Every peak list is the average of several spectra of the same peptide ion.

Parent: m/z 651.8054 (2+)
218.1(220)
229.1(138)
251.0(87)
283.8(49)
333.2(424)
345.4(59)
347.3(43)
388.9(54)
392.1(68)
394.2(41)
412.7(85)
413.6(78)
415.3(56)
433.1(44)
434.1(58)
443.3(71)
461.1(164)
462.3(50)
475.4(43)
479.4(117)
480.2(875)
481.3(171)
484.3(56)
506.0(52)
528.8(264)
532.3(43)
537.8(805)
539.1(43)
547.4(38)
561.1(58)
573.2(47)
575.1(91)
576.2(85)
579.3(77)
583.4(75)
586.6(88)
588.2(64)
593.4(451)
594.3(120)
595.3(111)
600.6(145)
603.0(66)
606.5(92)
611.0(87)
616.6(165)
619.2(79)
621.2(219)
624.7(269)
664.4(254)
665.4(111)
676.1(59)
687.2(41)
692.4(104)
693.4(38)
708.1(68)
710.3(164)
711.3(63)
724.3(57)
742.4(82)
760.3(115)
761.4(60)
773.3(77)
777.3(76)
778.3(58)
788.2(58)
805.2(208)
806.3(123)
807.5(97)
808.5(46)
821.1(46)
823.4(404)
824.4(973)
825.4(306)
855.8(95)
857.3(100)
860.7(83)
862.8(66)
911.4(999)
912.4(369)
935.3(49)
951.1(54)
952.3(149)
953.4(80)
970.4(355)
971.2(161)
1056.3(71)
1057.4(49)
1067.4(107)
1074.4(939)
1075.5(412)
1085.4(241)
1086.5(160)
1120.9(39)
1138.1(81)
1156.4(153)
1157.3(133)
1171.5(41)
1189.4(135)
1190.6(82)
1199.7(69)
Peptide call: LDYSC[Carbamidomethyl]ALFDAK
Certainty: 99%
PTMs: carbamidomethylation on C5
Elemental formula: C58H87N13O19S
Share of listed intensity explained: 65%
Source protein: Uncharacterized protein C11D3.15 (SPAC11D3.15, Q10094)
Location: 784-794
Stretches of unproven order: none
Fragment annotation:
ion	m/z
y8	911.4
y7	824.4
y9	1074.4
y4	480.2
y9++	537.8
y5	593.4
y3	333.2
y9 isotope	1075.5
b7	823.4
y8 isotope	912.4
b8	970.4
y7 isotope	825.4
y6	664.4
b9	1085.4
y2	218.1
b5-H2O	621.2
y4 isotope	481.3
b6	710.3
b4-H2O	461.1
b9 isotope	1086.5
b10	1156.4
b2	229.1
y10	1189.4
b10 isotope	1157.3
y5 isotope	594.3
y6 isotope	665.4
b9-H2O	1067.4
y7++	412.7
y10 isotope	1190.6
b3	392.1
b6 isotope	711.3
y10-H2O	1171.5

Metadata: Sample origin: Schizosaccharomyces pombe. Which fragmentation method? CID. The fragment scans are low resolution (about ±0.5 m/z).